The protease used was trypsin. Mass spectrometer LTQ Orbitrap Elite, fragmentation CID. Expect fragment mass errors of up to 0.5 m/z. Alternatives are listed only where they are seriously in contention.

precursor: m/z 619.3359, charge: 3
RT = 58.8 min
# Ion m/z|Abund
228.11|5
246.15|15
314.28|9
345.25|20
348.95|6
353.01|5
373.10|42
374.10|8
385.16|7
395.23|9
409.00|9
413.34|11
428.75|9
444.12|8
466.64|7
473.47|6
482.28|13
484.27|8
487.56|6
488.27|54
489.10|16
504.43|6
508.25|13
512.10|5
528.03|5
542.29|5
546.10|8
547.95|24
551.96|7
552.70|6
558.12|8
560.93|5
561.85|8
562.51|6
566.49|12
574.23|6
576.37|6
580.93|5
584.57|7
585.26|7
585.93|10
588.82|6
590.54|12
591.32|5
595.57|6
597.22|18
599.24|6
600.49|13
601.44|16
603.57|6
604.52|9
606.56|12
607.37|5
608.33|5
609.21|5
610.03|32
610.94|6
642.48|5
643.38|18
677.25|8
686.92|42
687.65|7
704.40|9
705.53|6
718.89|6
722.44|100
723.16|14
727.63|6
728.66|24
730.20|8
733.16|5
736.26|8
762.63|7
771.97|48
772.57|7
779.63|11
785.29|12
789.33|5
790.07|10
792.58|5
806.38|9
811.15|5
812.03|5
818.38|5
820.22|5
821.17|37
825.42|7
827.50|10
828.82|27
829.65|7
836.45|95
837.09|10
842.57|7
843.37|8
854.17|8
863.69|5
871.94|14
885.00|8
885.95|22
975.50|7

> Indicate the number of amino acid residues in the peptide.
17 residues long.

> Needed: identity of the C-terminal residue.
R, arginine.

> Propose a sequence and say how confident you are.
LAEVASDGLDLLDRVNR
P(correct): 99%

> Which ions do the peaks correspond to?
| m/z | ion |
|---|---|
| 314.28 | b3 |
| 395.23 | b4-H2O |
| 413.34 | b4 |
| 428.75 | b9 2+ |
| 484.27 | b5 |
| 585.93 | y10 2+ |
| 590.54 | b12-H2O 2+ |
| 643.38 | y11 2+ |
| 686.92 | y12 2+ |
| 722.44 | y13 2+ |
| 771.97 | y14 2+ |
| 836.45 | y15 2+ |
| 871.94 | y16 2+ |